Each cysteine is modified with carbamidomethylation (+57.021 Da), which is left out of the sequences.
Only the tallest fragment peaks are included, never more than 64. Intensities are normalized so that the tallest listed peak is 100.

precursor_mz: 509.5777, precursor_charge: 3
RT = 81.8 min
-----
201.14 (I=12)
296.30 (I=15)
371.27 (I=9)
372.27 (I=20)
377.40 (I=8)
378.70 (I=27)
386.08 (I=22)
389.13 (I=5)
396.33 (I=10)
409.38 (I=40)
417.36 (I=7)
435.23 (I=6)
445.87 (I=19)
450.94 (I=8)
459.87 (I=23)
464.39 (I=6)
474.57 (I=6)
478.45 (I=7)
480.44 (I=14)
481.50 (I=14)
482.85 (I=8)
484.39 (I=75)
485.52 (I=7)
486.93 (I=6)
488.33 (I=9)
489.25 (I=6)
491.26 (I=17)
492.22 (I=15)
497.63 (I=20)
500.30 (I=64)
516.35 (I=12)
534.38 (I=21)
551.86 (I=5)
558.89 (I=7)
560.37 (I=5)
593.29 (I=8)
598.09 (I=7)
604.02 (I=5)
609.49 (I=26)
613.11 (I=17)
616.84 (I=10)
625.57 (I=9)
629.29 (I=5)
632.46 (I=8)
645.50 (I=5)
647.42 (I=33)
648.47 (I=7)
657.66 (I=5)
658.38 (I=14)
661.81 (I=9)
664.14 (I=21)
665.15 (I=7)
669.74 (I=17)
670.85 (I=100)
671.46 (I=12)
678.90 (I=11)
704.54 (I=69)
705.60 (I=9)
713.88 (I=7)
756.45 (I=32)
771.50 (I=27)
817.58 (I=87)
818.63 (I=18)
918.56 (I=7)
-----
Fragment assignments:
480.44 → y4
609.49 → y5
756.45 → y6
378.70 → y6^2
435.23 → y7^2
670.85 → y11^2
658.38 → b6
771.50 → b7
918.56 → b8
459.87 → b8^2
598.09 → b10^2
377.40 → b7-18^2
450.94 → b8-18^2
632.46 → b11-18^2
372.27 → a4
Ranked matches: {"DAGREELFEM[+15.9949]SVK": "very strong"}
Bonds covered: 6 of 12 | From protein: Citrate synthase (citZ, A0A0H3K8Z0) | Location: 281-293 | Measured neutral mass: 1525.711 Da

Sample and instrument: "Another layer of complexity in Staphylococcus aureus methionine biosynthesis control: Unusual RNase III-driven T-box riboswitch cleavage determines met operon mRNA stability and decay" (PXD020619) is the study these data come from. Species: Staphylococcus aureus subsp. aureus str. Newman. Proteins were cut into peptides with trypsin. MS/MS fragmentation: CID. The fragment scans are low resolution (about ±0.5 m/z).